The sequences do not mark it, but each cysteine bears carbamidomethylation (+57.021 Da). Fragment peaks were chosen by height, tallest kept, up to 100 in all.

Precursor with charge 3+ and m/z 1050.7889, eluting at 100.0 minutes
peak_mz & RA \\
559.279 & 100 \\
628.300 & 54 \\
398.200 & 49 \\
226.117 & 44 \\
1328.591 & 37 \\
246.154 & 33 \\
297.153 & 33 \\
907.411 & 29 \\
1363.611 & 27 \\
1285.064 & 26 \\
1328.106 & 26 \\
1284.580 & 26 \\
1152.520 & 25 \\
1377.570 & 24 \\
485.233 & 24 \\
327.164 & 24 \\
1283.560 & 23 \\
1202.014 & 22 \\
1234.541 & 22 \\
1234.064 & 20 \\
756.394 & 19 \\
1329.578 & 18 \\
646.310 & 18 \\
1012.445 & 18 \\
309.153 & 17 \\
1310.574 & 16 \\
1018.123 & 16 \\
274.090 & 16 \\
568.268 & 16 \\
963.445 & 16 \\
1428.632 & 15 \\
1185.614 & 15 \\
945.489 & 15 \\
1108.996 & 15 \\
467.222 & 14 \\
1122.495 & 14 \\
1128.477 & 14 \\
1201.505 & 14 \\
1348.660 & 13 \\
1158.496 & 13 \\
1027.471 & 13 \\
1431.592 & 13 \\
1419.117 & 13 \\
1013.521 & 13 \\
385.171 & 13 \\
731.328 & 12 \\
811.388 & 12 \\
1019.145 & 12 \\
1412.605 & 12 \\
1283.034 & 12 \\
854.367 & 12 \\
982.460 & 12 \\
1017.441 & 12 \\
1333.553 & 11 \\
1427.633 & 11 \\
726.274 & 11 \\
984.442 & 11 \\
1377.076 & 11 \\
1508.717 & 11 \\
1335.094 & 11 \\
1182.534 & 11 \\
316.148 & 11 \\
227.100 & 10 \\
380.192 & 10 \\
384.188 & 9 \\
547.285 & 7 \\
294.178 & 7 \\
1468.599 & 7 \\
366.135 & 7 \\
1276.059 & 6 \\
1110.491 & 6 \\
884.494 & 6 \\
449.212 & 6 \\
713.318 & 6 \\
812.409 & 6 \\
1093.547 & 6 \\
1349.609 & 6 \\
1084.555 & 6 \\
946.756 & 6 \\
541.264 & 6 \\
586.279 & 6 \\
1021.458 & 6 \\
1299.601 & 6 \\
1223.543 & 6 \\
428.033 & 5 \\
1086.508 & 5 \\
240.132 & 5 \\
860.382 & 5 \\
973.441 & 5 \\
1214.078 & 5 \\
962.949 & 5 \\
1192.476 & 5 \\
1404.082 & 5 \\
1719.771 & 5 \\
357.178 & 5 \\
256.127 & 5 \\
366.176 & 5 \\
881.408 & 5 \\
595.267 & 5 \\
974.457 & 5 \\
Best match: TPQASTYSYETSDLCYTAEKKS(ph)PSEAR - 98%
Molecular formula: C130H201N34O53PS | Explained intensity: 63% | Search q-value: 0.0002 | Residues the ladder does not order: T1-Q3, S8-E10, T11-D13, L14-T17, A18-E19, P23-E25, A26-R27
Peak identities:
- int. PQ, 226.117
- y2, 246.154
- int. PQA, 297.153
- b3-H2O, 309.153
- int. SDL, 316.148
- b3, 327.164
- b4-H2O, 380.192
- int. PSEA, 385.171
- b4, 398.200
- b5-H2O, 467.222
- b5, 485.233
- y5-H2O, 541.264
- y5, 559.279
- b6-H2O, 568.268
- b6, 586.279
- y6-H3PO4, 628.300
- y6, 726.274
- b7-H2O, 731.328
- y7-H3PO4, 756.394
- y14-H3PO4²⁺, 811.388
- y7, 854.367
- y14²⁺, 860.382
- y8-H3PO4, 884.494
- y17-H3PO4²⁺, 962.949
- y8, 982.460
- y9-H3PO4, 1013.521
- prec-H3PO4³⁺, 1018.123
- y18-H3PO4²⁺, 1027.471
- y10-H3PO4, 1084.555
- y19-H3PO4²⁺, 1108.996
- b10, 1128.477
- y20-H3PO4²⁺, 1152.520
- y10, 1182.534
- y11-H3PO4, 1185.614
- y20²⁺, 1201.505
- y20²⁺ iso1, 1202.014
- y21-H3PO4²⁺, 1234.064
- y21²⁺, 1283.034
- y22-H3PO4²⁺, 1284.580
- y22²⁺, 1333.553
- y12-H3PO4, 1348.660
- y24-H3PO4²⁺, 1363.611
- y23²⁺, 1377.076
- y23²⁺ iso1, 1377.570
- y24-NH3²⁺, 1404.082
- y24²⁺, 1412.605
- y25-H3PO4²⁺, 1427.633
- y12-H2O, 1428.632
- b13, 1431.592
- y13-H3PO4, 1508.717
- y14, 1719.771

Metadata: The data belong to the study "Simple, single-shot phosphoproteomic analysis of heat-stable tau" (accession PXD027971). The study's record names Macaca mulatta and Rattus norvegicus. Recorded for this sample: material: dorsolateral prefrontal cortex; time: 15.5 years of age; age group: young; extract: heat-stable fraction, TiO2 phosphopeptide enrichment. Proteins were digested with trypsin. Instrument = Q Exactive.